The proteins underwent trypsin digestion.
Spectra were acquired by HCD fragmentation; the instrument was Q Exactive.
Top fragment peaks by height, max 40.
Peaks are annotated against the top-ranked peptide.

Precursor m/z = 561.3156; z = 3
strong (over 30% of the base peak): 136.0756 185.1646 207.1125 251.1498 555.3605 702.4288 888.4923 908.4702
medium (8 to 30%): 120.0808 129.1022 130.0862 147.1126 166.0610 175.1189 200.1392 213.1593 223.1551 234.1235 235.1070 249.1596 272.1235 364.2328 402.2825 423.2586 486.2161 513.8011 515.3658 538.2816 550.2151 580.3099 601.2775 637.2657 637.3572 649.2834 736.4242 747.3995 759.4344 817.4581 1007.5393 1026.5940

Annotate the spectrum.
175.12 [y1], 402.28 [y3], 515.37 [y4], 759.43 [y6], 1026.59 [y9], 513.80 [y9^2], 251.15 [b2], 364.23 [b3], 223.16 [a2], 136.08 [Y immonium]

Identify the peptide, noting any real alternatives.
1. IHIYEPGLDELVKR (0.99)
Looks chimeric with: IVGDVVDYIK/2 at m/z 560.82, with 147.11 [y1], 213.16 [b2], 423.26 [y3], 637.36 [y5], 736.42 [y6], 908.47 [y8], 1007.54 [y9]